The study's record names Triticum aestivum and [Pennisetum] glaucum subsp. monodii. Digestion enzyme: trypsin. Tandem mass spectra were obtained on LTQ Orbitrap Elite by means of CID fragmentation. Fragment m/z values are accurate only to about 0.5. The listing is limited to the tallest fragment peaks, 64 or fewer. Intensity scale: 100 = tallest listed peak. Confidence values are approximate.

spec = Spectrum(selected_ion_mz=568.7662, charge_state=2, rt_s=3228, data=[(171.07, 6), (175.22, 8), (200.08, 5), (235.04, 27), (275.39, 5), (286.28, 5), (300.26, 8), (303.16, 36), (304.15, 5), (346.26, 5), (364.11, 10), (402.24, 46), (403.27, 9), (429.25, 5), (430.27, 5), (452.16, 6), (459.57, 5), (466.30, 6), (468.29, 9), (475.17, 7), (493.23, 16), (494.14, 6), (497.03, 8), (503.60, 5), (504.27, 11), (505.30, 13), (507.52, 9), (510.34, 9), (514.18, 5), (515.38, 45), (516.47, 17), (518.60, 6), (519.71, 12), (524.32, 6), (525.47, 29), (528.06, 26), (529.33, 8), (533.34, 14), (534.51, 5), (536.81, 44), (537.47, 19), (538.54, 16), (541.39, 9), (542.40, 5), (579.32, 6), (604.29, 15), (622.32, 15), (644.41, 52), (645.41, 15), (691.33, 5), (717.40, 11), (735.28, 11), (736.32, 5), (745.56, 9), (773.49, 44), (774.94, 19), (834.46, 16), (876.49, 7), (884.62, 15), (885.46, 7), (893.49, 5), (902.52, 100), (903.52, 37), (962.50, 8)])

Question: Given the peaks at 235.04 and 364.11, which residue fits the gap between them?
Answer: Measured gap 129.07 versus residue mass 129.04: a match to glutamate (E).

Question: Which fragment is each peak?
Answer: [(175.22, "y1"), (303.16, "y2"), (402.24, "y3"), (515.38, "y4"), (644.41, "y5"), (773.49, "y6"), (902.52, "y7"), (525.47, "y8++"), (235.04, "b2"), (364.11, "b3"), (493.23, "b4"), (622.32, "b5"), (735.28, "b6"), (834.46, "b7"), (962.50, "b8"), (286.28, "y2-NH3"), (346.26, "b3-H2O"), (475.17, "b4-H2O"), (604.29, "b5-H2O"), (717.40, "b6-H2O"), (403.27, "y3 iso1"), (494.14, "b4 iso1"), (516.47, "y4 iso1"), (645.41, "y5 iso1"), (736.32, "b6 iso1"), (903.52, "y7 iso1")]

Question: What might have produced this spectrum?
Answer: SM[Oxidation]EEELVQR (99%)

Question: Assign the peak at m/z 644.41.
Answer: For m/z 644.41, the assignment is y5: the last 5 residues (ELVQR), charge 1+.

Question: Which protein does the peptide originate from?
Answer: Sucrose synthase (CFC21_100784, A0A9R1M254, Triticum aestivum), residues 316 to 324 (other genes whose proteins hold it: 2).

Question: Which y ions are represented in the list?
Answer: y1, y2, y3, y4, y5, y6, y7 and y8.

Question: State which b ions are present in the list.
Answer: b2, b3, b4, b5, b6, b7 and b8.